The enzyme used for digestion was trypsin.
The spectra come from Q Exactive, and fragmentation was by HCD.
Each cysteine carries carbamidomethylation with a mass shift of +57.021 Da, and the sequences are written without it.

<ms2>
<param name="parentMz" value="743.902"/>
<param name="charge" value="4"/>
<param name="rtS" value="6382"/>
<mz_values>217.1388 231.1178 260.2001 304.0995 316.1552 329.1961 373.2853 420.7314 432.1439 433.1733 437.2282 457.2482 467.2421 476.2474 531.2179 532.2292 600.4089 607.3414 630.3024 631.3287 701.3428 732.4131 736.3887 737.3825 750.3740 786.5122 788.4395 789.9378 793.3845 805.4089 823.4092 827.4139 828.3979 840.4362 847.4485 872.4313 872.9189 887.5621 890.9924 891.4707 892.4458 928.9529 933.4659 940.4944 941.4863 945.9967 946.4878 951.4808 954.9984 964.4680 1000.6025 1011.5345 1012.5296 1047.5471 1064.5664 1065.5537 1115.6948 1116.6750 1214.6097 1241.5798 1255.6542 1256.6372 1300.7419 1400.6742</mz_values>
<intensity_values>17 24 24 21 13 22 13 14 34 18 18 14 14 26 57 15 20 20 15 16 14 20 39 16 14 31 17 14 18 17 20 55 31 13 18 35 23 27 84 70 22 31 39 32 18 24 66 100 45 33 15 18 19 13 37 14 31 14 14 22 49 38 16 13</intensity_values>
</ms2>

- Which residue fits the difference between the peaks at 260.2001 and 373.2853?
  Gap: 113.0852 | Match: leucine or isoleucine (L/I) | Residue mass: 113.0841

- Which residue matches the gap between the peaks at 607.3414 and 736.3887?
  A residue mass of 129.0426, that of glutamate (E), matches the observed gap of 129.0473.

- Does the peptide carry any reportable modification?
  No, none.

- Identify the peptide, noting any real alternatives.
  1. WLHGLESQIQSDDYGKDLTSVNILLK (firm, 99%)

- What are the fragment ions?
  951.48 -> b8, 946.49 -> y17-17^2, 955.00 -> y17^2, 736.39 -> b6, 933.47 -> b8-18, 1064.57 -> b9, 786.51 -> y7, 887.56 -> y8, 476.25 -> b4-18, 946.00 -> y17-18^2, 260.20 -> y2, 823.41 -> b7, 607.34 -> b5, 732.41 -> y13^2, 600.41 -> y5, 1011.53 -> y18^2, 437.23 -> b3, 847.45 -> y15^2, 805.41 -> b7-18, 631.33 -> b11-18^2, 789.94 -> y14^2, 373.29 -> y3
Probably mixed in: DGMALDEVWDSSHFALQPGR (3+), giving 304.10 -> b3, 329.20 -> y3, 788.44 -> y7, 1012.53 -> y9, 1400.67 -> y12